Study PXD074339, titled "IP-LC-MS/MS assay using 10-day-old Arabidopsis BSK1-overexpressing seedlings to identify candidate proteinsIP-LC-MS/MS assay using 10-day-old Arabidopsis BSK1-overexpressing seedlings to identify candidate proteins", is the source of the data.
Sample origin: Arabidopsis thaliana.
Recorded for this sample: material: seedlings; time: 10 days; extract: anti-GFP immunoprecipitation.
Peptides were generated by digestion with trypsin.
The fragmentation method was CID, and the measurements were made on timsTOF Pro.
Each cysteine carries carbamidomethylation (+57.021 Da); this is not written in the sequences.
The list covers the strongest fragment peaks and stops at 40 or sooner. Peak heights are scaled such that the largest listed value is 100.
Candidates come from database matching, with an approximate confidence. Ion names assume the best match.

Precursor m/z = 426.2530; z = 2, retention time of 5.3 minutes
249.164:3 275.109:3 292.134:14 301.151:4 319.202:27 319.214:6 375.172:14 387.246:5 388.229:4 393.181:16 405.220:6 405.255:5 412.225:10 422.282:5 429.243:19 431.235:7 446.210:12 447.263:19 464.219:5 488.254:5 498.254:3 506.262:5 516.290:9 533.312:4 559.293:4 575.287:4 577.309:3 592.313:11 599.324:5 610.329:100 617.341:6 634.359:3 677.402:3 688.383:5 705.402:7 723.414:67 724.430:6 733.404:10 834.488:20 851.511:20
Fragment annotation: [(292.134, "internal YQ"), (319.202, "y3"), (375.172, "internal YQT-H2O"), (387.246, "b3-H2O"), (388.229, "b3-NH3"), (393.181, "internal YQT"), (405.220, "internal IYQ"), (405.255, "b3"), (447.263, "y4"), (464.219, "internal YQTA"), (516.290, "b4-NH3"), (533.312, "b4"), (592.313, "y5-H2O"), (610.329, "y5"), (617.341, "b5-NH3"), (634.359, "b5"), (677.402, "a6"), (705.402, "b6"), (723.414, "y6"), (851.511, "precursor")]
Proposed peptides:
- KIYQTAK [0.99]
Calculated mass: 850.4913 Da | Share of listed intensity explained: 72% | Bonds covered: 6 of 6 | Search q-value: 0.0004 | Neutral mass: 850.491 Da | Order not shown by the fragments: none